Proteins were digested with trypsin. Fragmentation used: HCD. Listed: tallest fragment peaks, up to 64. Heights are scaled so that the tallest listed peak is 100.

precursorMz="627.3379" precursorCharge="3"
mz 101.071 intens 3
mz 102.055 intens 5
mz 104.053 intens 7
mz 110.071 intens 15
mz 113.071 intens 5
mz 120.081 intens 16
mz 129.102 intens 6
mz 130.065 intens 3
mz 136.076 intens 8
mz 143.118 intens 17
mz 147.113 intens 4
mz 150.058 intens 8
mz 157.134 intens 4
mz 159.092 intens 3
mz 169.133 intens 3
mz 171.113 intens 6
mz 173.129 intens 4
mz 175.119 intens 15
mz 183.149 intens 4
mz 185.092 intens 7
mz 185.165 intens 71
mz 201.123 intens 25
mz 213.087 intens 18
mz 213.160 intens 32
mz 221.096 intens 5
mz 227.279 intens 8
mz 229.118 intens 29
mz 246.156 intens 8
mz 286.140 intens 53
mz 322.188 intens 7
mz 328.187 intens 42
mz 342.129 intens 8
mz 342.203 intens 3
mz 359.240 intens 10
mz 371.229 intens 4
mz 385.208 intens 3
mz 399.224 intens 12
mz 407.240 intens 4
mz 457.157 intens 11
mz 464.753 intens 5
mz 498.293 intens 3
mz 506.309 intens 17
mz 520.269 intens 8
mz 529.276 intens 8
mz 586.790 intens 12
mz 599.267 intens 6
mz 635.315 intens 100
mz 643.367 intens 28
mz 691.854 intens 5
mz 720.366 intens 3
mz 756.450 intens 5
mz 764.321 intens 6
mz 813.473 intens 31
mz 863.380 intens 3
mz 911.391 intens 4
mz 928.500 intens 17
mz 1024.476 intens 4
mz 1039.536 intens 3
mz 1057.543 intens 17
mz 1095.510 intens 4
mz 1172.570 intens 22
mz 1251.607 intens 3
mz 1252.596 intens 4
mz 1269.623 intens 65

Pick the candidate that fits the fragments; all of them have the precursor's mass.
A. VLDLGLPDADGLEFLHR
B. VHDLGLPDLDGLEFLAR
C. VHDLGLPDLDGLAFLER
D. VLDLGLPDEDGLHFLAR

Option D: VLDLGLPDEDGLHFLAR. b and y ions matched in the spectrum: 12 for A, 4 for B, 1 for C and 22 for D.

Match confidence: 99%
Peak identities: 102.055: immonium E, 110.071: immonium H, 120.081: immonium F, 143.118: internal LG-CO, 171.113: internal LG, 175.119: y1, 185.092: internal PD-CO, 185.165: a2, 201.123: internal LD-CO, 213.087: internal PD, 213.160: b2, 229.118: internal LD, 246.156: y2, 286.140: internal DLG, 322.188: y5(2+), 328.187: b3, 342.129: internal PDE, 342.203: internal LDL, 359.240: y3, 399.224: internal LDLG, 407.240: y7(2+), 457.157: internal PDED, 464.753: y8(2+), 498.293: b5, 506.309: y4, 520.269: y9-H2O(2+), 529.276: y9(2+), 586.790: y10(2+), 635.315: y11(2+), 643.367: y5, 691.854: y12(2+), 720.366: y13(2+), 756.450: y6, 813.473: y7, 928.500: y8, 1039.536: y9-H2O, 1057.543: y9, 1172.570: y10, 1251.607: y11-H2O, 1252.596: y11-NH3, 1269.623: y11